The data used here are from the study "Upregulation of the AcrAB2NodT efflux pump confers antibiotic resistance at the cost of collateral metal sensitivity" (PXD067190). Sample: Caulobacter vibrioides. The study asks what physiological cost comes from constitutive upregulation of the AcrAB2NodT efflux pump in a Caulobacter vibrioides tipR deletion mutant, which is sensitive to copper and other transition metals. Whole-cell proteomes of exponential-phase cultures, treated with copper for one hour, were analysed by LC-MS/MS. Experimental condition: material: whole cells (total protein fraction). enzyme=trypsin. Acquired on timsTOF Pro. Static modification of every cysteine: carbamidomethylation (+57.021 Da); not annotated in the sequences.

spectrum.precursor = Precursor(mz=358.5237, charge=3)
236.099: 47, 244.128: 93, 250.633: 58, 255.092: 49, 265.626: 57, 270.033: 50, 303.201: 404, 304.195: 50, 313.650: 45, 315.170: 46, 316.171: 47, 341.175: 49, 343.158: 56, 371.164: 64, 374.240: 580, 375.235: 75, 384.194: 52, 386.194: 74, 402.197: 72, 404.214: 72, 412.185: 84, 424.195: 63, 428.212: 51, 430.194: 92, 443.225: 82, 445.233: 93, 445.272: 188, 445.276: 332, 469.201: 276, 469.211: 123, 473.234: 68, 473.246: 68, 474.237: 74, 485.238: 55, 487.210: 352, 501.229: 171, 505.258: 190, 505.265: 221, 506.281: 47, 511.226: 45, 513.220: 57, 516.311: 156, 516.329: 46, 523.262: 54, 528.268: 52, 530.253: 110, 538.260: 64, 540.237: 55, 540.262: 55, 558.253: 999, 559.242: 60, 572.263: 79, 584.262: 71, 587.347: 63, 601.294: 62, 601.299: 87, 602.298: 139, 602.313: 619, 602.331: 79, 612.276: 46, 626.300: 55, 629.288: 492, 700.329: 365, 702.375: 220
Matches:
1. GADKDAAAAVGK | 99%
Monoisotopic mass: 1072.5513 Da
Mass error: -1.9 ppm
Explained intensity: 54%
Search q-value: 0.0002
Source protein: Large ribosomal subunit protein uL18 (rplR, Q9A8T7)
Matched peaks: 244.13 int. DK, 303.20 y3+, 374.24 y4+, 430.19 int. ADKD, 445.28 y5+, 469.20 b5-H2O+, 473.25 y10++, 487.21 b5+, 516.31 y6+, 530.25 a6+, 540.24 b6-H2O+, 558.25 b6+, 587.35 y7+, 601.29 a7+, 629.29 b7+, 700.33 b8+, 702.38 y8+